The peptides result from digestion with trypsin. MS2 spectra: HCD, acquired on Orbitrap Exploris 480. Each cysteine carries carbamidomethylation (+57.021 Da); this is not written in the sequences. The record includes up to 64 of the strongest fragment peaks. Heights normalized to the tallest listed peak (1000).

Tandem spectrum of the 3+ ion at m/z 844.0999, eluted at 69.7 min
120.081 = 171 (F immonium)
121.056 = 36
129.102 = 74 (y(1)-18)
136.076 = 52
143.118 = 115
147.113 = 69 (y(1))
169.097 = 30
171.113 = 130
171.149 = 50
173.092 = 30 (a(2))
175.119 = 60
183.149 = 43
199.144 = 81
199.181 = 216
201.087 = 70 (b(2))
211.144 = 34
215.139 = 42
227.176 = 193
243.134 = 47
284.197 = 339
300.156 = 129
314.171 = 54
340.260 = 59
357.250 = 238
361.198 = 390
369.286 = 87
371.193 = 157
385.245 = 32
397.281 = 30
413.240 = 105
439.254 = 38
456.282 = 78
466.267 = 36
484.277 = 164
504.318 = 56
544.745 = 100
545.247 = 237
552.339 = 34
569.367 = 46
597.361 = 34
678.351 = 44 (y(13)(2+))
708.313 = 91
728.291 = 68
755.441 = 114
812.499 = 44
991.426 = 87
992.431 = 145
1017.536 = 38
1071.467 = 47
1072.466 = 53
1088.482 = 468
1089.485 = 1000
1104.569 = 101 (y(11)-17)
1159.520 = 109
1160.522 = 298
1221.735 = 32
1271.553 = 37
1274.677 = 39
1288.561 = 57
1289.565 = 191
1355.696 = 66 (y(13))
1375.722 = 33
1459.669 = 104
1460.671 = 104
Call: EAFSQGEIVTLPHIDGFVDGTAVK [uncertain]